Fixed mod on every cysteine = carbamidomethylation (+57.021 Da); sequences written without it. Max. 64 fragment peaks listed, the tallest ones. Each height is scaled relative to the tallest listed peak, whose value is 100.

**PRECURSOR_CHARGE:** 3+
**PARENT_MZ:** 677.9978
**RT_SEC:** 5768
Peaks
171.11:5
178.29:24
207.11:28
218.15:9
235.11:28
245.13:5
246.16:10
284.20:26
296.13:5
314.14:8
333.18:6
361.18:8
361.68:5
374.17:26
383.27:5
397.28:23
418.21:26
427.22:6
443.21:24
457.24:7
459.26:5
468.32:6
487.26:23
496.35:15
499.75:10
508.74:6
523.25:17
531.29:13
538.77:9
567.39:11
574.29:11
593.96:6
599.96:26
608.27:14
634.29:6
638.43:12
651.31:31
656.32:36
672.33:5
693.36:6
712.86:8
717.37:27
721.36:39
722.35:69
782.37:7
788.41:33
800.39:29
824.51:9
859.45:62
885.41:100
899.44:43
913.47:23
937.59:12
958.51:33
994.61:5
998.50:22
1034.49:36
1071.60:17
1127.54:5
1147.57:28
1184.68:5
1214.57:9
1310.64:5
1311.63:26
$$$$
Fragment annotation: 885.41 is y7, 722.35 is y6, 899.44 is y15 2+, 721.36 is b6, 656.32 is y11 2+, 1034.49 is b9, 651.31 is y5, 1147.57 is b10, 235.11 is b2, 207.11 is a2, 1311.63 is y11, 599.96 is y15 3+, 374.17 is PFE internal, 443.21 is y7 2+, 487.26 is PFEI internal, 998.50 is y8, 523.25 is y4, 608.27 is b5, 499.75 is y8 2+, 218.15 is y2, 1214.57 is y10, 314.14 is PSE internal, 712.86 is y12 2+, 333.18 is y3, 634.29 is y5-NH3, 693.36 is a6, 427.22 is EIPS internal, 1127.54 is y9, 296.13 is PSE-H2O internal, 245.13 is PF internal, 361.68 is y6 2+, 1310.64 is b11
ID: YAPFEIPSEIYAQW[+3.9949]DAK - 0.90
Modifications: oxidation to kynurenine on W14
Mass error: +4.4 ppm
Cleavages seen: 12 of 16
Protein match: Transketolase 1 (tktA, P27302)
Location: 281-297
Protein's organism: Escherichia coli

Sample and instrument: Taxon: Escherichia coli. Conditions of this sample: fraction: peptide SEC fraction 10. The digest was prepared with trypsin. MS2 spectra: HCD, acquired on Orbitrap Fusion Lumos.